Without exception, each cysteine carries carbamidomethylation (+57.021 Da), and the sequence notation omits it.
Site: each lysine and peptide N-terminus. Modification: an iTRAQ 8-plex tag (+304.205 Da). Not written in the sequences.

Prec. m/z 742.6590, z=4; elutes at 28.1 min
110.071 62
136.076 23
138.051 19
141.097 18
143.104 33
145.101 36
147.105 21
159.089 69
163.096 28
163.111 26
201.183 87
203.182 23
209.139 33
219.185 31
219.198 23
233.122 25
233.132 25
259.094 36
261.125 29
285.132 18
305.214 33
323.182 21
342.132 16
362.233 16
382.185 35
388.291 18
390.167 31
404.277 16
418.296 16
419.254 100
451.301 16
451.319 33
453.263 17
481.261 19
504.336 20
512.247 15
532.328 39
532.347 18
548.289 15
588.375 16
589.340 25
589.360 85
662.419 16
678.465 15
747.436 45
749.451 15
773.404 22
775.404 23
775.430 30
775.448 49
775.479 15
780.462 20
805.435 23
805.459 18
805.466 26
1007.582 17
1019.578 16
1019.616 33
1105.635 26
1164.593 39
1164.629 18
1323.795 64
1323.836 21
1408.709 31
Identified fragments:
110.071	imm. H
136.076	imm. Y
159.089	imm. W
305.214	intact tag
342.132	int(PED)
382.185	int(PFH)
390.167	int(PYE)
419.254	b1
451.319	y1
504.336	a2
532.347	b2
589.360	b3
662.419	y6^2+
773.404	b10^2+
775.448	b4
780.462	y8^2+
1164.593	b7
1323.795	y6
1408.709	b9
Proposed peptide: NLGWPYEPFHVPEDVKK 99%
PTMs: only the fixed ones; Share of listed intensity explained: 41%; Cleavages seen: 9 of 16; Measured neutral mass: 2966.607 Da

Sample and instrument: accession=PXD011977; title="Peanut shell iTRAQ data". The sample was taken from Arachis hypogaea. Sample conditions: run type: fraction series; material: shell; extract: high-pH reversed-phase peptide fraction; itraq channels: mixed treatment conditions. The sample was digested using trypsin. Spectrometer: TripleTOF 5600.